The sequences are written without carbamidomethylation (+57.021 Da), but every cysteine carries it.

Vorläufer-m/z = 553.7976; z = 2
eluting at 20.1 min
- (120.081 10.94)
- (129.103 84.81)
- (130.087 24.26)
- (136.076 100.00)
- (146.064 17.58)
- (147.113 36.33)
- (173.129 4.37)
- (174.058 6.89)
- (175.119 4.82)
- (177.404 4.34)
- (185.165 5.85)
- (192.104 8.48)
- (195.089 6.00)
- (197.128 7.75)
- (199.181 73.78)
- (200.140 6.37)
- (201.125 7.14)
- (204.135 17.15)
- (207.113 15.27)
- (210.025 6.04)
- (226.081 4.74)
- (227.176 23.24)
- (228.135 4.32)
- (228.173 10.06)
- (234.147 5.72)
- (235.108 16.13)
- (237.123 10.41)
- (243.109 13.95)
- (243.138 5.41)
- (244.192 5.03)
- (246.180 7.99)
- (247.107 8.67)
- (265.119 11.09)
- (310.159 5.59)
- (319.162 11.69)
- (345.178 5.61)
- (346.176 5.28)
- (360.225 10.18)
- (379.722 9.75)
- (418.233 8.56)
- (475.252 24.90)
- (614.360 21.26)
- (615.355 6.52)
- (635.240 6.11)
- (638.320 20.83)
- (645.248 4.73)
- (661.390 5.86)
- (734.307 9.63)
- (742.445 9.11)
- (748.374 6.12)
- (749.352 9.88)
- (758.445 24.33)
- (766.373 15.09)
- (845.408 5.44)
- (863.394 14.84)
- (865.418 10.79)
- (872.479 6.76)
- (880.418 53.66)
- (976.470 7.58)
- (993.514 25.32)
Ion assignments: y1-H2O = 129.103 | y1-NH3 = 130.087 | imm(Y) = 136.076 | y1 = 147.113 | a2 = 199.181 | int. LN-CO = 200.140 | b2 = 227.176 | int. LN = 228.135 | y2-H2O = 228.173 | int. NQ = 243.109 | y2 = 246.180 | y3 = 360.225 | y4 = 475.252 | y5 = 638.320 | y6-NH3 = 749.352 | y6 = 766.373 | y7-NH3 = 863.394 | y7 = 880.418 | y8-NH3 = 976.470
Candidate peptides:
#1 ILNQYDNVK: confident, 99%
PTMs: none | Calculated mass: 1105.5768 Da | Mass error: +3.5 ppm | Backbone bonds with an ion: 7 of 8

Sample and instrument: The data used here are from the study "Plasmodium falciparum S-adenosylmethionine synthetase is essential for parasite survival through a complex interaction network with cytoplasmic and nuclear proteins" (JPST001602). Sample conditions: organism: Plasmodium falciparum; strain: NF54; extract: streptavidin pull-down of biotinylated proteins; method: nanoLC-MS/MS Orbitrap Exploris 480 DDA positive mode. The peptides come from proteins digested with trypsin. These are HCD spectra.